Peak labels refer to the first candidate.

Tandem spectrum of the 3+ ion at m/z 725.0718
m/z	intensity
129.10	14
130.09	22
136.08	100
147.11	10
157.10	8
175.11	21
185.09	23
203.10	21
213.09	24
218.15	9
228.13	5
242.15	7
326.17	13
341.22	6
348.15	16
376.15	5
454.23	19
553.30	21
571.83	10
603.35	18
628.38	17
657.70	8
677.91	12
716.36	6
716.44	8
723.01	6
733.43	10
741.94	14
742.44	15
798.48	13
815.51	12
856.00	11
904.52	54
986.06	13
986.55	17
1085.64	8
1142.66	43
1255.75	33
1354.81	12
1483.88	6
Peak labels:
  136.08 imm. Y
  904.52 y17(2+)
  1142.66 y11
  1255.75 y12
  213.09 internal PD
  185.09 b2-H2O
  130.09 y1-NH3
  175.11 a2
  553.30 internal PDIQV
  203.10 b2
  454.23 internal PDIQ
  603.35 y17(3+)
  628.38 y12(2+)
  986.55 y18(2+) M+1
  348.15 b3-H2O
  742.44 y14(2+) M+1
  129.10 y1-H2O
  741.94 y14(2+)
  798.48 y15(2+)
  326.17 internal PDI
  986.06 y18(2+)
  815.51 y7
  1354.81 y13
  677.91 y13(2+)
  856.00 y16(2+)
  733.43 y14-NH3(2+)
  147.11 y1
  571.83 y11(2+)
  218.15 y2
  657.70 y18(3+)
  716.44 y6
  1085.64 y10
  242.15 internal IQ
  341.22 internal IQV
  228.13 internal QV
  376.15 internal YPD
Best candidate: TTYPDIQVIGGNVVTRIQAK [0.99]
Modifications: none
Theoretical neutral mass: 2172.1903 Da
Precursor mass error: +1.5 ppm
Bonds covered: 13 of 19
Neutral mass: 2172.194 Da
Order not shown by the fragments: G11-V13, T15-Q18

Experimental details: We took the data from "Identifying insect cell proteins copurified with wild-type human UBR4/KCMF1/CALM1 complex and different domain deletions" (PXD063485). Sample from Trichoplusia ni. Conditions of this sample: strain: High Five cells; material: purified recombinant human UBR4/KCMF1/CALM1 complex with copurified insect proteins; extract: HisTrap affinity and size-exclusion purification. Digestion enzyme: trypsin. Fragmentation was carried out by HCD, with Orbitrap Exploris 480 as the instrument.